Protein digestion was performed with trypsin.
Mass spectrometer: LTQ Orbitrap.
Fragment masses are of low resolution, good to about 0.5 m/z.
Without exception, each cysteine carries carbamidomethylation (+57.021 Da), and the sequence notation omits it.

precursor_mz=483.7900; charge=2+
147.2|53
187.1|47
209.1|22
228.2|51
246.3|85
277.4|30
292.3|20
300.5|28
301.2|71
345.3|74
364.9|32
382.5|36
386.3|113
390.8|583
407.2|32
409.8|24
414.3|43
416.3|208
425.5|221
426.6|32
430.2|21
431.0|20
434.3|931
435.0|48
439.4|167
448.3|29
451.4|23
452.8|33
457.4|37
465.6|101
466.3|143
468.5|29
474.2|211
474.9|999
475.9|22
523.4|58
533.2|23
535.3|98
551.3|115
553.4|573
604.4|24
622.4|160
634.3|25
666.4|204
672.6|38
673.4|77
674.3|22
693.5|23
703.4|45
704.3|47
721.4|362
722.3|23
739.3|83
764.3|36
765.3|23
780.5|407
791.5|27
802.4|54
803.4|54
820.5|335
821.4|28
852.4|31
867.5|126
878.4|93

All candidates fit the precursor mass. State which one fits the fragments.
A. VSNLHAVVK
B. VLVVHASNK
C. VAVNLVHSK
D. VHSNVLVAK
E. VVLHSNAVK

The answer is A.

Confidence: 99%
Peak identities:
147.2 y1
246.3 y2
345.3 y3
416.3 y4
553.4 y5
666.4 y6
780.5 y7
390.8 y7^2+
867.5 y8
434.3 y8^2+
187.1 b2
301.2 b3
414.3 b4
551.3 b5
622.4 b6
721.4 b7
820.5 b8
228.2 y2-18
425.5 y8-18^2+
533.2 b5-18
604.4 b6-18
703.4 b7-18
704.3 b7-17
802.4 b8-18
803.4 b8-17
386.3 a4
523.4 a5
693.5 a7
474.9 prec-18^2+
722.3 b7 isotope
821.4 b8 isotope